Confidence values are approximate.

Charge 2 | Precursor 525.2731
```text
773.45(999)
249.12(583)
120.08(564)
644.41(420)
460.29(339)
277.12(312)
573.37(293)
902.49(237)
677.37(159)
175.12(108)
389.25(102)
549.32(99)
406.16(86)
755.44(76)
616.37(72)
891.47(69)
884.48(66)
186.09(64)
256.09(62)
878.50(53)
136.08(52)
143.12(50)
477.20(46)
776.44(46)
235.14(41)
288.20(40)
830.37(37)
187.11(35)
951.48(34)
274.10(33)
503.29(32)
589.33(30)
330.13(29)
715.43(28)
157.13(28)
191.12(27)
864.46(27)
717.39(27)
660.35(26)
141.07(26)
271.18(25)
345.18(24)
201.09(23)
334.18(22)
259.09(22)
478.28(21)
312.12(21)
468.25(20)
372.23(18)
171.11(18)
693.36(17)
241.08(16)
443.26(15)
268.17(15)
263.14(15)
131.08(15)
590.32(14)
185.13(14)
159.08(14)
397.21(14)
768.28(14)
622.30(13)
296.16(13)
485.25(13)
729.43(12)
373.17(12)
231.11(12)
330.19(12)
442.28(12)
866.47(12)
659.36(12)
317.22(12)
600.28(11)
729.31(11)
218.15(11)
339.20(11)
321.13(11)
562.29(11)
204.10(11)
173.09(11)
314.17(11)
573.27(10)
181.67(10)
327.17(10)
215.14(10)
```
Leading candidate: GTDVQAW(+3.99)IR (confidence 0.40)
Precursor neutral mass: 1048.532 Da
Peak labels:
* 131.08 = a(2)
* 141.07 = b(2)-H2O
* 159.08 = b(2)
* 175.12 = y(1)
* 256.09 = b(3)-H2O
* 271.18 = y(2)-NH3
* 274.10 = b(3)
* 288.20 = y(2)
* 345.18 = a(4)
* 373.17 = b(4)
* 478.28 = y(3)
* 549.32 = y(4)
* 660.35 = y(5)-NH3
* 677.37 = y(5)
* 776.44 = y(6)
* 891.47 = y(7)

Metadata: Organism of origin: Mycobacterium tuberculosis H37Rv. The study uses induction of the ribosome-stalling toxin VapC4 in Mycobacterium tuberculosis to find newly synthesized proteins and help annotate open reading frames. A vapC4 expression plasmid was induced (or not) with anhydrotetracycline in a parental strain and a vapBC4 deletion strain, and nascent proteins were labelled and enriched. The digestion used trypsin. Instrument | Orbitrap Eclipse.